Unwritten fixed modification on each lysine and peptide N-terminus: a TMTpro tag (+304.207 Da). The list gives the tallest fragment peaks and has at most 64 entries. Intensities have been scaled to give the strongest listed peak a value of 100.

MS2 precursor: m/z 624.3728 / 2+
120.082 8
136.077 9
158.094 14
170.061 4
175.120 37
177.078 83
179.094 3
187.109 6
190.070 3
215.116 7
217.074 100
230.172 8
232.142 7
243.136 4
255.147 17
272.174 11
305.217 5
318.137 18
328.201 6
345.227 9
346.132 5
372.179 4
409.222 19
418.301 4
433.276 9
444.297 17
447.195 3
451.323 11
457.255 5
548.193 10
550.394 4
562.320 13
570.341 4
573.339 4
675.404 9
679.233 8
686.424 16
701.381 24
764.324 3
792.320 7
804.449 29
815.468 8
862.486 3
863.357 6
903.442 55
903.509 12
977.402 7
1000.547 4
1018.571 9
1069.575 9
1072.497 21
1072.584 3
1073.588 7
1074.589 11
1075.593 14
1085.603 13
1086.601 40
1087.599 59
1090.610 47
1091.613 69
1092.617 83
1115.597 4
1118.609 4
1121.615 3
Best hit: QELEVLGR - 99%
Modifications: only the fixed ones | Precursor mass error: +8.4 ppm | Explained intensity: 19% | Cleavages seen: 7 of 7 | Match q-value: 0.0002 | Precursor neutral mass: 1246.731 Da
Fragment ions: y1 (175.120); b4 (804.449); y4 (444.297); y6 (686.424); y1-NH3 (158.094); b2 (562.320); b5 (903.509); y3 (345.227); b3 (675.404); b1 (433.276); y7 (815.468); y2-NH3 (215.116); y2 (232.142); y3-NH3 (328.201); intact tag (305.217); y5 (573.339)

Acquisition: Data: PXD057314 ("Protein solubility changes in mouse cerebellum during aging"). The sample material stems from Mus musculus. Experimental condition: run type: fraction series; material: cerebellum; fraction: 54. The proteins were cleaved with trypsin. Instrument and fragmentation method: Orbitrap Exploris 480, HCD.